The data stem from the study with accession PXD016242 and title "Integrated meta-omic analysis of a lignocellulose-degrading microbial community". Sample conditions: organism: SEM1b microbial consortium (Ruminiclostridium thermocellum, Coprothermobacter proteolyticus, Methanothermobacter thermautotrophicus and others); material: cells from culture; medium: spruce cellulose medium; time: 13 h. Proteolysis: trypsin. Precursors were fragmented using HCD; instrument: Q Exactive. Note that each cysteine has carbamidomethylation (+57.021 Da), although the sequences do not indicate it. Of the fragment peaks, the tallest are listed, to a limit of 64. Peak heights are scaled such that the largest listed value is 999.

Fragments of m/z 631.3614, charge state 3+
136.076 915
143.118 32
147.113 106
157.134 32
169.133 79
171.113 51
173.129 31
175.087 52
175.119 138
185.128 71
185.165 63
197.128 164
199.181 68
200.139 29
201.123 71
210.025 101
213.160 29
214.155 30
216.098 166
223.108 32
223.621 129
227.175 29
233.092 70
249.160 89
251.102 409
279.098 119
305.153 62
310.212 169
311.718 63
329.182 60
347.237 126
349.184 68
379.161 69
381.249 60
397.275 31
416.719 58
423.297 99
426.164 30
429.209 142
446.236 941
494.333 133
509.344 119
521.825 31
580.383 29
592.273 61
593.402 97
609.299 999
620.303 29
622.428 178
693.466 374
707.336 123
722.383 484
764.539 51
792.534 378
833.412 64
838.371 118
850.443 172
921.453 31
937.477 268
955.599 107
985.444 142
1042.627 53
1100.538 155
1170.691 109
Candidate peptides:
- KAPVLIAVYSQIYPSSR [high]
PTMs: none
Molecular formula: C88H142N22O24
Precursor mass error: +3.0 ppm
Explained intensity: 88%
Backbone bonds with an ion: 12 of 16
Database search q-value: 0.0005
Protein match: Nitroreductase (COPRO5265_0380, B5Y7J9)
Position in protein: 98-114
Taxon: Coprothermobacter proteolyticus
Observed mass: 1891.062 Da
Assignments:
- 136.076: Y immonium
- 143.118: int(AV-28)
- 157.134: int(IA-28)
- 169.133: int(PV-28)
- 171.113: int(AV)
- 175.119: y1
- 185.128: int(IA)
- 185.165: int(VL-28)
- 197.128: int(PV)
- 199.181: int(LI-28)
- 200.139: b2
- 213.160: int(VL)
- 216.098: int(SQ)
- 223.108: int(YS-28)
- 223.621: y4(2+)
- 227.175: int(LI)
- 233.092: int(YS-18)
- 251.102: int(YS)
- 305.153: y5(2+)
- 310.212: int(PVL)
- 311.718: b6(2+)
- 329.182: int(SQI)
- 347.237: b7(2+)
- 349.184: y3
- 379.161: int(YSQ)
- 381.249: int(APVL)
- 416.719: y7-18(2+)
- 423.297: int(PVLI)
- 429.209: y4-17
- 446.236: y4
- 494.333: int(PVLIA)
- 509.344: b5
- 592.273: y5-17
- 593.402: int(PVLIAV)
- 609.299: y5
- 622.428: b6
- 693.466: b7
- 722.383: y6
- 764.539: a8
- 792.534: b8
- 833.412: y7-17
- 850.443: y7
- 937.477: y8
- 955.599: b9
- 1042.627: b10
- 1100.538: y9
- 1170.691: b11